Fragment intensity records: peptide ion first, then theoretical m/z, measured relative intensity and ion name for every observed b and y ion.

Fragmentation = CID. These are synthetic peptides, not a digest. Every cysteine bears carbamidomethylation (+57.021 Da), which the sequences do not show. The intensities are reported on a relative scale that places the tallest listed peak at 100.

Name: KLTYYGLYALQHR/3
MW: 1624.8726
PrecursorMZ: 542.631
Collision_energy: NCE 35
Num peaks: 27
175.119 2 y1
242.186 2 b2
277.164 4 y4++
312.178 13 y2
394.214 20 y6++
420.237 1 b7++
440.236 23 y3
450.756 8 y7++
479.267 7 y8++
501.768 2 b8++
506.297 4 b4
537.287 21 b9++
553.320 21 y4
560.799 9 y9++
593.829 6 b10++
624.358 27 y5
642.330 11 y10++
657.858 2 b11++
669.361 1 b5
692.854 86 y11++
726.382 16 b6
749.396 100 y12++
787.421 12 y6
839.466 21 b7
957.526 1 y8
1002.529 7 b8
1073.567 6 b9

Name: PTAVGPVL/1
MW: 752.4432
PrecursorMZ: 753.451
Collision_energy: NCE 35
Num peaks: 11
231.170 1 y2
270.145 8 b3
328.223 25 y3
369.213 29 b4
385.245 43 y4
426.235 21 b5
484.313 55 y5
523.287 6 b6
555.350 21 y6
622.356 100 b7
656.398 2 y7

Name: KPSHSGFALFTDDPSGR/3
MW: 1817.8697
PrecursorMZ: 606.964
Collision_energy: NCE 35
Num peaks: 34
208.616 1 y4++
266.130 1 y5++
297.653 2 b6++
313.187 1 b3
319.172 2 y3
371.188 1 b7++
374.167 5 y7++
406.706 12 b8++
416.225 52 y4
447.701 20 y8++
450.246 3 b4
463.248 72 b9++
504.243 6 y9++
531.252 21 y5
537.278 100 b5
539.762 3 y10++
587.306 55 b11++
644.820 27 b12++
646.279 40 y6
685.323 3 y13++
702.333 46 b13++
741.368 3 b7
747.327 54 y7
750.859 3 b14++
753.852 2 y14++
794.376 3 b15++
797.368 8 y15++
812.405 11 b8
822.886 3 b16++
845.895 3 y16++
894.395 28 y8
925.489 20 b9
1007.479 1 y9
1072.557 6 b10

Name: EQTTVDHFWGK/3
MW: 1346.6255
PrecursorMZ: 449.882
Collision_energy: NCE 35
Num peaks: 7
337.674 22 y5++
395.188 35 y6++
406.183 9 b7++
444.722 48 y7++
495.246 100 y8++
537.282 9 y4
545.769 87 y9++

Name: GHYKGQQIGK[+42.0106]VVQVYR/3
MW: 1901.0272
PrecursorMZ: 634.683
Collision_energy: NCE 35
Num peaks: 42
195.088 9 b2
243.627 2 b4++
272.137 3 b5++
283.158 2 y4++
332.692 3 y5++
336.167 2 b6++
338.182 26 y2
358.151 13 b3
382.227 1 y6++
400.196 8 b7++
437.251 20 y3
456.738 24 b8++
467.279 10 y7++
485.249 9 b9++
486.246 6 b4
495.790 5 y8++
543.267 12 b5
552.332 16 y9++
565.309 40 y4
570.301 100 b10++
616.362 93 y10++
619.836 96 b11++
664.378 91 y5
669.370 40 b12++
671.326 14 b6
680.391 4 y11++
708.902 4 y12++
733.399 28 b13++
763.446 69 y6
772.949 22 y13++
782.933 24 b14++
799.385 22 b7
854.481 54 y14++
864.465 20 b15++
912.469 15 b8
933.552 21 y7
969.490 7 b9
990.573 57 y8
1103.657 6 y9
1139.596 9 b10
1238.664 1 b11
1416.796 1 y12

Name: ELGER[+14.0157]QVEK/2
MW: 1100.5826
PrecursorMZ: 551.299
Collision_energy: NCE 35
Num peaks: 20
243.134 4 b2
276.155 17 y2
300.155 1 b3
337.203 7 y5++
375.224 6 y3
401.725 2 y6++
413.725 2 b7++
429.198 3 b4
430.235 33 y7++
478.246 6 b8++
486.777 100 y8++
503.282 4 y4
599.315 5 b5
673.399 23 y5
727.373 9 b6
802.442 2 y6
826.442 53 b7
859.463 35 y7
955.484 87 b8
972.547 3 y8

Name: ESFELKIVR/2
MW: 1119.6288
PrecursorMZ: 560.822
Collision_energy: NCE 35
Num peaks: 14
175.119 64 y1
274.187 36 y2
314.729 9 y5++
387.271 91 y3
452.784 100 y7++
473.766 9 b8++
493.193 9 b4
496.300 82 y8++
515.366 100 y4
628.450 100 y5
757.493 45 y6
847.456 9 b7
904.561 18 y7
946.524 36 b8

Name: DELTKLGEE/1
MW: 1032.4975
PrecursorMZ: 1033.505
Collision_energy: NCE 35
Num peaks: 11
358.161 3 b3
447.209 2 y4
459.209 17 b4
575.304 14 y5
587.304 8 b5
676.351 14 y6
700.388 49 b6
757.409 12 b7
789.435 13 y7
886.452 100 b8
918.478 30 y8

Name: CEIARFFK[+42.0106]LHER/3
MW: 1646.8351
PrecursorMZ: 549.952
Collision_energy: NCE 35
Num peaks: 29
175.119 2 y1
221.114 2 y3++
277.656 1 y4++
290.081 12 b2
304.162 3 y2
315.655 1 b5++
362.709 2 y5++
389.189 2 b6++
403.165 5 b3
436.243 1 y6++
441.220 12 y3
462.723 1 b7++
474.202 2 b4
554.305 4 y4
587.828 8 y8++
604.318 1 b9++
623.346 42 y9++
630.303 3 b5
672.848 4 b10++
679.888 100 y10++
724.410 6 y5
737.369 7 b11++
744.410 12 y11++
777.371 2 b6
871.478 2 y6
924.440 4 b7
1018.547 1 y7
1094.545 2 b8
1207.629 1 b9